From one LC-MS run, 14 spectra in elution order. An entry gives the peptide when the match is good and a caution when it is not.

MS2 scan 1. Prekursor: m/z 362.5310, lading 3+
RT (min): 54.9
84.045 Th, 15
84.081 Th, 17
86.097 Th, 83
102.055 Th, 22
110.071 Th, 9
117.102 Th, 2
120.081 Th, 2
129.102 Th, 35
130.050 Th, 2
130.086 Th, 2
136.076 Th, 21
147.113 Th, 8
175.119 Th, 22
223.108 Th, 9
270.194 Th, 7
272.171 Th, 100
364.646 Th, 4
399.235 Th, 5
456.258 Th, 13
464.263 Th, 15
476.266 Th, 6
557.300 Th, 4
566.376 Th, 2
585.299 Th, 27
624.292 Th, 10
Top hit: RLEGEIDPR via the M+1 peak (0.99)
Chemical formula: C45H77N15O16
Explained intensity: 67%
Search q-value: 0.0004
Annotated peaks:
84.045 Th, 15 [imm E-H2O]
84.081 Th, 17 [unassigned]
86.097 Th, 83 [imm L/I]
102.055 Th, 22 [imm E]
110.071 Th, 9 [unassigned]
117.102 Th, 2 [unassigned]
120.081 Th, 2 [unassigned]
129.102 Th, 35 [unassigned]
130.050 Th, 2 [unassigned]
130.086 Th, 2 [unassigned]
136.076 Th, 21 [unassigned]
147.113 Th, 8 [unassigned]
175.119 Th, 22 [y1]
223.108 Th, 9 [unassigned]
270.194 Th, 7 [b2]
272.171 Th, 100 [y2]
364.646 Th, 4 [unassigned]
399.235 Th, 5 [b3]
456.258 Th, 13 [b4]
464.263 Th, 15 [unassigned]
476.266 Th, 6 [unassigned]
557.300 Th, 4 [unassigned]
566.376 Th, 2 [unassigned]
585.299 Th, 27 [b5]
624.292 Th, 10 [unassigned]

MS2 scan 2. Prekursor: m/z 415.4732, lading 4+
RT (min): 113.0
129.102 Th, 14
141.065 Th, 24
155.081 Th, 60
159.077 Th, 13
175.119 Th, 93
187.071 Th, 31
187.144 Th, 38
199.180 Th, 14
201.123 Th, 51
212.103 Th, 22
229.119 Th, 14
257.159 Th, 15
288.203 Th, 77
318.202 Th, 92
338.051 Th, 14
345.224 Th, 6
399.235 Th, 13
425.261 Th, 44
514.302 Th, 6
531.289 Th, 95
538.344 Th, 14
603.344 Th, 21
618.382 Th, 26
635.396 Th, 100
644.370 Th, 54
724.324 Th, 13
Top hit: EAAEHGSLEVPLHLR via the M+1 peak (0.90)
Chemical formula: C72H116N22O23
Explained intensity: 50%
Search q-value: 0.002
Annotated peaks:
129.102 Th, 14 [unassigned]
141.065 Th, 24 [unassigned]
155.081 Th, 60 [unassigned]
159.077 Th, 13 [unassigned]
175.119 Th, 93 [y1]
187.071 Th, 31 [unassigned]
187.144 Th, 38 [unassigned]
199.180 Th, 14 [unassigned]
201.123 Th, 51 [SL internal]
212.103 Th, 22 [unassigned]
229.119 Th, 14 [EV internal]
257.159 Th, 15 [unassigned]
288.203 Th, 77 [y2]
318.202 Th, 92 [y5^2+]
338.051 Th, 14 [unassigned]
345.224 Th, 6 [unassigned]
399.235 Th, 13 [unassigned]
425.261 Th, 44 [y3]
514.302 Th, 6 [unassigned]
531.289 Th, 95 [unassigned]
538.344 Th, 14 [y4]
603.344 Th, 21 [unassigned]
618.382 Th, 26 [unassigned]
635.396 Th, 100 [y5]
644.370 Th, 54 [unassigned]
724.324 Th, 13 [unassigned]

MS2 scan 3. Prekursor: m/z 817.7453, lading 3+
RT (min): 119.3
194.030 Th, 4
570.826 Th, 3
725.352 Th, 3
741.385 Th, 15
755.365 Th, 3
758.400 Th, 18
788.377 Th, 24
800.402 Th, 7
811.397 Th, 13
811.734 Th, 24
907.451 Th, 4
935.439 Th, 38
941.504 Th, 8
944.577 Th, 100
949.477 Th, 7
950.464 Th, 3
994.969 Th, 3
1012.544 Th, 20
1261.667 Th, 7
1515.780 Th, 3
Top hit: SRGMEVQFPYDKASIGHEGTLK via the M+1 peak (0.90)
Chemical formula: C107H168N30O34S
Explained intensity: 56%
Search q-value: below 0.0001
Annotated peaks:
194.030 Th, 4 [unassigned]
570.826 Th, 3 [y11^2+]
725.352 Th, 3 [unassigned]
741.385 Th, 15 [y7]
755.365 Th, 3 [b13^2+]
758.400 Th, 18 [y14^2+]
788.377 Th, 24 [b7]
800.402 Th, 7 [unassigned]
811.397 Th, 13 [precursor-H2O^3+]
811.734 Th, 24 [precursor-NH3^3+]
907.451 Th, 4 [a8]
935.439 Th, 38 [b8]
941.504 Th, 8 [y9]
944.577 Th, 100 [unassigned]
949.477 Th, 7 [unassigned]
950.464 Th, 3 [unassigned]
994.969 Th, 3 [unassigned]
1012.544 Th, 20 [y10]
1261.667 Th, 7 [unassigned]
1515.780 Th, 3 [y14]

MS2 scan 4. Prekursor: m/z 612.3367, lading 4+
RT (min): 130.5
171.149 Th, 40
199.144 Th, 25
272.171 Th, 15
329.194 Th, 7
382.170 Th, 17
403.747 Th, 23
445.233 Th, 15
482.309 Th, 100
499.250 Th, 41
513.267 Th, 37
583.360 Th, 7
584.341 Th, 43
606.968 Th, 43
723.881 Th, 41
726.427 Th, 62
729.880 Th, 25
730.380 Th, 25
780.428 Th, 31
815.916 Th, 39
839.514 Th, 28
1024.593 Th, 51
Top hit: RKGVAGELC[Carbamidomethyl]PHQLIMTATPIPR via the M+1 peak (0.90)
Chemical formula: C106H181N33O29S2
Explained intensity: 29%
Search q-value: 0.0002
Annotated peaks:
171.149 Th, 40 [unassigned]
199.144 Th, 25 [unassigned]
272.171 Th, 15 [y2]
329.194 Th, 7 [unassigned]
382.170 Th, 17 [unassigned]
403.747 Th, 23 [unassigned]
445.233 Th, 15 [b12^3+]
482.309 Th, 100 [y4]
499.250 Th, 41 [unassigned]
513.267 Th, 37 [unassigned]
583.360 Th, 7 [y5]
584.341 Th, 43 [unassigned]
606.968 Th, 43 [unassigned]
723.881 Th, 41 [b13^2+]
726.427 Th, 62 [unassigned]
729.880 Th, 25 [unassigned]
730.380 Th, 25 [unassigned]
780.428 Th, 31 [b14^2+]
815.916 Th, 39 [unassigned]
839.514 Th, 28 [unassigned]
1024.593 Th, 51 [unassigned]

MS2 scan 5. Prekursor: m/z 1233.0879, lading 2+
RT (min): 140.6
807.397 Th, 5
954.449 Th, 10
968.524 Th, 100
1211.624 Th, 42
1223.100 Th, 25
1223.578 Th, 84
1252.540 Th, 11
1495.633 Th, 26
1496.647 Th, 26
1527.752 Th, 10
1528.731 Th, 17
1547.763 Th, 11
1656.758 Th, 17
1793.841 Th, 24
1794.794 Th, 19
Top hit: EQIADIHENSDGWPGNINQVAR via the M+2 peak (0.60)
Annotated peaks:
807.397 Th, 5 [b7]
954.449 Th, 10 [unassigned]
968.524 Th, 100 [y9]
1211.624 Th, 42 [y11]
1223.100 Th, 25 [unassigned]
1223.578 Th, 84 [precursor-NH3^2+]
1252.540 Th, 11 [b11]
1495.633 Th, 26 [b13]
1496.647 Th, 26 [b13 isotope]
1527.752 Th, 10 [unassigned]
1528.731 Th, 17 [unassigned]
1547.763 Th, 11 [unassigned]
1656.758 Th, 17 [y15]
1793.841 Th, 24 [y16]
1794.794 Th, 19 [unassigned]

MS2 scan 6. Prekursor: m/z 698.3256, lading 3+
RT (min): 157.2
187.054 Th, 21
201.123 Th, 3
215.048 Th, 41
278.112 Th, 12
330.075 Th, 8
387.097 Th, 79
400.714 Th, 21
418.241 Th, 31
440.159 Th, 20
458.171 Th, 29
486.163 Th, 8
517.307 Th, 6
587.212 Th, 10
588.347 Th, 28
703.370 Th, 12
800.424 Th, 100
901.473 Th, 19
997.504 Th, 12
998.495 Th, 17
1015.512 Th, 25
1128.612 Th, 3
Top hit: C[Pyro-carbamidomethyl]ADGVTTYNLNTPDAVAATR (0.75)
Annotated peaks:
187.054 Th, 21 [a2]
201.123 Th, 3 [VT internal]
215.048 Th, 41 [b2]
278.112 Th, 12 [YN internal]
330.075 Th, 8 [b3]
387.097 Th, 79 [b4]
400.714 Th, 21 [y8^2+]
418.241 Th, 31 [y4]
440.159 Th, 20 [unassigned]
458.171 Th, 29 [a5]
486.163 Th, 8 [b5]
517.307 Th, 6 [y5]
587.212 Th, 10 [b6]
588.347 Th, 28 [y6]
703.370 Th, 12 [y7]
800.424 Th, 100 [y8]
901.473 Th, 19 [y9]
997.504 Th, 12 [y10-H2O]
998.495 Th, 17 [y10-NH3]
1015.512 Th, 25 [y10]
1128.612 Th, 3 [unassigned]

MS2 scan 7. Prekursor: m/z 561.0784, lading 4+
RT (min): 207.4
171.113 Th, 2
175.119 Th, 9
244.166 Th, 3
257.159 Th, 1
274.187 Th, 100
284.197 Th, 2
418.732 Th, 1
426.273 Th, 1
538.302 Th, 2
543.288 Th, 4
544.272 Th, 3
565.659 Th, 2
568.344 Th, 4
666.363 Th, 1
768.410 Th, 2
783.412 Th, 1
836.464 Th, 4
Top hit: AVLIAAVPPLMVQTPGNPGGLPK via the M+1 peak (0.60)
Annotated peaks:
171.113 Th, 2 [b2]
175.119 Th, 9 [unassigned]
244.166 Th, 3 [y2]
257.159 Th, 1 [unassigned]
274.187 Th, 100 [unassigned]
284.197 Th, 2 [b3]
418.732 Th, 1 [y9^2+]
426.273 Th, 1 [unassigned]
538.302 Th, 2 [unassigned]
543.288 Th, 4 [unassigned]
544.272 Th, 3 [unassigned]
565.659 Th, 2 [unassigned]
568.344 Th, 4 [y6]
666.363 Th, 1 [unassigned]
768.410 Th, 2 [unassigned]
783.412 Th, 1 [unassigned]
836.464 Th, 4 [y9]

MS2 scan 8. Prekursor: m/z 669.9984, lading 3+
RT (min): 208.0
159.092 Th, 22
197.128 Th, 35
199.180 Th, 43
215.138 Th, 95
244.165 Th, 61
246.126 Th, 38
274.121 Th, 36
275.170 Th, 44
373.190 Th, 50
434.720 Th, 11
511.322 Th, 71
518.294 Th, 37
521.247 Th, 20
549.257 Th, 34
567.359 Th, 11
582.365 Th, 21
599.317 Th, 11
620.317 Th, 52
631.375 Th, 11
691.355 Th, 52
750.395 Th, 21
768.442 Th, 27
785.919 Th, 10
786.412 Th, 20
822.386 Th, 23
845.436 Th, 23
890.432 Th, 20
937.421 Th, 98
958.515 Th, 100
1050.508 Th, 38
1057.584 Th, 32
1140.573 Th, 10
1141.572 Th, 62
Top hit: C[Carbamidomethyl]LVIGAGNTAIDMAVQMSR via the M+1 peak (0.85)
Chemical formula: C82H143N25O27S3
Explained intensity: 33%
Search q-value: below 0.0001
Annotated peaks:
159.092 Th, 22 [unassigned]
197.128 Th, 35 [unassigned]
199.180 Th, 43 [unassigned]
215.138 Th, 95 [unassigned]
244.165 Th, 61 [unassigned]
246.126 Th, 38 [a2]
274.121 Th, 36 [b2]
275.170 Th, 44 [unassigned]
373.190 Th, 50 [b3]
434.720 Th, 11 [unassigned]
511.322 Th, 71 [unassigned]
518.294 Th, 37 [unassigned]
521.247 Th, 20 [y4]
549.257 Th, 34 [unassigned]
567.359 Th, 11 [unassigned]
582.365 Th, 21 [unassigned]
599.317 Th, 11 [unassigned]
620.317 Th, 52 [y5]
631.375 Th, 11 [unassigned]
691.355 Th, 52 [y6]
750.395 Th, 21 [unassigned]
768.442 Th, 27 [unassigned]
785.919 Th, 10 [unassigned]
786.412 Th, 20 [unassigned]
822.386 Th, 23 [y7]
845.436 Th, 23 [unassigned]
890.432 Th, 20 [unassigned]
937.421 Th, 98 [y8]
958.515 Th, 100 [unassigned]
1050.508 Th, 38 [y9]
1057.584 Th, 32 [unassigned]
1140.573 Th, 10 [unassigned]
1141.572 Th, 62 [unassigned]

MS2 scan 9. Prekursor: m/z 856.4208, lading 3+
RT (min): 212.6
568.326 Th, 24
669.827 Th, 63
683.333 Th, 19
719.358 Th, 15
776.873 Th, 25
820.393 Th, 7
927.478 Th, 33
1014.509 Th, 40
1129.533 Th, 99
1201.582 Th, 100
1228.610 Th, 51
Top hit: ALERMEELSAAHVDSPFDFVFR via the M+1 peak (0.90)
Chemical formula: C115H172N30O35S
Explained intensity: 100%
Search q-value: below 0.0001
Annotated peaks:
568.326 Th, 24 [y4]
669.827 Th, 63 [b12^2+]
683.333 Th, 19 [y11^2+]
719.358 Th, 15 [b13^2+]
776.873 Th, 25 [b14^2+]
820.393 Th, 7 [b15^2+]
927.478 Th, 33 [y7]
1014.509 Th, 40 [y8]
1129.533 Th, 99 [y9]
1201.582 Th, 100 [b11]
1228.610 Th, 51 [y10]

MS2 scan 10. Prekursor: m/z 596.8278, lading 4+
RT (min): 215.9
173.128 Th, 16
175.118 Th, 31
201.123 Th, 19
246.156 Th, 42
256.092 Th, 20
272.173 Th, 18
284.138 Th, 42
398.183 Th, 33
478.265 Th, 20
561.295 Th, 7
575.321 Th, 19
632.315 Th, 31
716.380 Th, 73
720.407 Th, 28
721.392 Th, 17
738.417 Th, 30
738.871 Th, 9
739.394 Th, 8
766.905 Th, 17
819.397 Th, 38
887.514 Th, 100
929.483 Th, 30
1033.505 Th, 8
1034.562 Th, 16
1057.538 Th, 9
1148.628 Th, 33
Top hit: QPIGVTAAITPWNFPAAMITRK via the M+1 peak (0.90)
Chemical formula: C110H175N29O28S
Explained intensity: 60%
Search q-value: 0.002
Annotated peaks:
173.128 Th, 16 [VT-CO internal]
175.118 Th, 31 [unassigned]
201.123 Th, 19 [VT internal]
246.156 Th, 42 [unassigned]
256.092 Th, 20 [unassigned]
272.173 Th, 18 [unassigned]
284.138 Th, 42 [PW internal]
398.183 Th, 33 [PWN internal]
478.265 Th, 20 [b5-NH3]
561.295 Th, 7 [unassigned]
575.321 Th, 19 [unassigned]
632.315 Th, 31 [unassigned]
716.380 Th, 73 [y12^2+]
720.407 Th, 28 [b8-H2O]
721.392 Th, 17 [b8-NH3]
738.417 Th, 30 [b8]
738.871 Th, 9 [unassigned]
739.394 Th, 8 [unassigned]
766.905 Th, 17 [y13^2+]
819.397 Th, 38 [unassigned]
887.514 Th, 100 [y8]
929.483 Th, 30 [unassigned]
1033.505 Th, 8 [unassigned]
1034.562 Th, 16 [unassigned]
1057.538 Th, 9 [unassigned]
1148.628 Th, 33 [y10]

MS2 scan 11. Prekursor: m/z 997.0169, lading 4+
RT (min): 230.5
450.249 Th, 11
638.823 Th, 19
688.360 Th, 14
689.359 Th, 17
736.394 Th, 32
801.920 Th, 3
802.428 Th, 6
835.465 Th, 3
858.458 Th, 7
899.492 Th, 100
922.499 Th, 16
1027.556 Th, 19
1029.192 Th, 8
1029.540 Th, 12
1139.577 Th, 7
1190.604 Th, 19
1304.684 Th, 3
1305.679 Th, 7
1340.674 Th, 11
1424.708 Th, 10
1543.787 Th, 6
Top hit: FAAHSAVVDLQHVLNLSESKPLAMSFYQPLTQVGER via the M+2 peak (0.85)
Chemical formula: C179H280N48O53S
Explained intensity: 83%
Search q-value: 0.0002
Annotated peaks:
450.249 Th, 11 [y8^2+]
638.823 Th, 19 [b12^2+]
688.360 Th, 14 [b13^2+]
689.359 Th, 17 [y6]
736.394 Th, 32 [b14-NH3^2+]
801.920 Th, 3 [b15^2+]
802.428 Th, 6 [y7]
835.465 Th, 3 [unassigned]
858.458 Th, 7 [b16^2+]
899.492 Th, 100 [y8]
922.499 Th, 16 [unassigned]
1027.556 Th, 19 [y9]
1029.192 Th, 8 [y27^3+]
1029.540 Th, 12 [unassigned]
1139.577 Th, 7 [b11]
1190.604 Th, 19 [y10]
1304.684 Th, 3 [y23^2+]
1305.679 Th, 7 [unassigned]
1340.674 Th, 11 [unassigned]
1424.708 Th, 10 [y12]
1543.787 Th, 6 [unassigned]

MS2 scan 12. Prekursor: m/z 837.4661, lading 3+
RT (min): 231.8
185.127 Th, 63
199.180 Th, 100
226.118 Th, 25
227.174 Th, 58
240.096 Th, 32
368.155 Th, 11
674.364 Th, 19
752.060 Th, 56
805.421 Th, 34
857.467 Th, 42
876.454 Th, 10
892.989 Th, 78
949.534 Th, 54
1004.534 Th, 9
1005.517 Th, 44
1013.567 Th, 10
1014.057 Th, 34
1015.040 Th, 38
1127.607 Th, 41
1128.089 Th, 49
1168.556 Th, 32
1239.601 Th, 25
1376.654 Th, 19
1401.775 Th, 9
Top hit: LLEQQLAAQLAELEALKNDSALK via the M+1 peak (0.85)
Chemical formula: C110H189N29O37
Explained intensity: 39%
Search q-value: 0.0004
Annotated peaks:
185.127 Th, 63 [unassigned]
199.180 Th, 100 [a2]
226.118 Th, 25 [unassigned]
227.174 Th, 58 [b2]
240.096 Th, 32 [unassigned]
368.155 Th, 11 [unassigned]
674.364 Th, 19 [unassigned]
752.060 Th, 56 [unassigned]
805.421 Th, 34 [unassigned]
857.467 Th, 42 [y16^2+]
876.454 Th, 10 [unassigned]
892.989 Th, 78 [y17^2+]
949.534 Th, 54 [y18^2+]
1004.534 Th, 9 [unassigned]
1005.517 Th, 44 [unassigned]
1013.567 Th, 10 [y19^2+]
1014.057 Th, 34 [unassigned]
1015.040 Th, 38 [unassigned]
1127.607 Th, 41 [unassigned]
1128.089 Th, 49 [unassigned]
1168.556 Th, 32 [unassigned]
1239.601 Th, 25 [unassigned]
1376.654 Th, 19 [unassigned]
1401.775 Th, 9 [y13]

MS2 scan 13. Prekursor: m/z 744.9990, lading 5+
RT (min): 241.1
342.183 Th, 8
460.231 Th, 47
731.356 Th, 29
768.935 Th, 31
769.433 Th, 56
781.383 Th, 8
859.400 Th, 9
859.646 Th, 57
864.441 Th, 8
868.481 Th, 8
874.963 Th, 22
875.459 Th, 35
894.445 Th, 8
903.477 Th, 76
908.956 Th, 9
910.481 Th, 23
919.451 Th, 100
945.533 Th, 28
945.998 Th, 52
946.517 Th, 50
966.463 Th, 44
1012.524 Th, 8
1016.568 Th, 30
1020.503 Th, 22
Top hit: KLLLQGAEDAKFAFSEAALDQVILQTPEFQVDGK via the M+1 peak (0.60)
Annotated peaks:
342.183 Th, 8 [unassigned]
460.231 Th, 47 [y8^2+]
731.356 Th, 29 [unassigned]
768.935 Th, 31 [unassigned]
769.433 Th, 56 [unassigned]
781.383 Th, 8 [unassigned]
859.400 Th, 9 [unassigned]
859.646 Th, 57 [unassigned]
864.441 Th, 8 [unassigned]
868.481 Th, 8 [unassigned]
874.963 Th, 22 [b16^2+]
875.459 Th, 35 [b16^2+ isotope]
894.445 Th, 8 [unassigned]
903.477 Th, 76 [unassigned]
908.956 Th, 9 [unassigned]
910.481 Th, 23 [b17^2+]
919.451 Th, 100 [y8]
945.533 Th, 28 [unassigned]
945.998 Th, 52 [b18^2+]
946.517 Th, 50 [unassigned]
966.463 Th, 44 [unassigned]
1012.524 Th, 8 [unassigned]
1016.568 Th, 30 [unassigned]
1020.503 Th, 22 [y9]

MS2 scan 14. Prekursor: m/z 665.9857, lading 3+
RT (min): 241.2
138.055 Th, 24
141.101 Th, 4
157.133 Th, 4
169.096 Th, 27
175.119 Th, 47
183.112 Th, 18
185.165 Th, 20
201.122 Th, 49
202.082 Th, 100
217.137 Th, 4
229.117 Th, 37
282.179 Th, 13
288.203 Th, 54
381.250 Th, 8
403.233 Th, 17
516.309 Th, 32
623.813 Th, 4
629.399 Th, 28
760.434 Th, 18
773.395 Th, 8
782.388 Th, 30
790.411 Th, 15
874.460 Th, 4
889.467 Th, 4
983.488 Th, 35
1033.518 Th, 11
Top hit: QIAEDADSEFEMLLDIR via the M+1 peak (0.90)
Chemical formula: C85H135N21O32S
Explained intensity: 32%
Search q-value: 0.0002
Annotated peaks:
138.055 Th, 24 [unassigned]
141.101 Th, 4 [unassigned]
157.133 Th, 4 [unassigned]
169.096 Th, 27 [unassigned]
175.119 Th, 47 [y1]
183.112 Th, 18 [unassigned]
185.165 Th, 20 [unassigned]
201.122 Th, 49 [unassigned]
202.082 Th, 100 [unassigned]
217.137 Th, 4 [unassigned]
229.117 Th, 37 [unassigned]
282.179 Th, 13 [unassigned]
288.203 Th, 54 [y2]
381.250 Th, 8 [unassigned]
403.233 Th, 17 [y3]
516.309 Th, 32 [y4]
623.813 Th, 4 [unassigned]
629.399 Th, 28 [y5]
760.434 Th, 18 [y6]
773.395 Th, 8 [unassigned]
782.388 Th, 30 [unassigned]
790.411 Th, 15 [unassigned]
874.460 Th, 4 [unassigned]
889.467 Th, 4 [y7]
983.488 Th, 35 [unassigned]
1033.518 Th, 11 [unassigned]

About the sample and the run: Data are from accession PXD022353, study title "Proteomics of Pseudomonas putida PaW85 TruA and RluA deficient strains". In terms of species, the sample is from Pseudomonas putida KT2440. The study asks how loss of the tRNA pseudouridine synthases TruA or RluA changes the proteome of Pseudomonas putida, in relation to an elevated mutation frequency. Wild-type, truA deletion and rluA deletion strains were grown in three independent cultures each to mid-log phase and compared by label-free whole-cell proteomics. Sample conditions: strain: PaW85 (KT2440 isogenic); material: whole cells; genotype: truA deletion; medium: M9 glucose + casamino acids; time: mid-log phase. Enzyme used for proteolysis: trypsin. The instrument used was LTQ Orbitrap XL.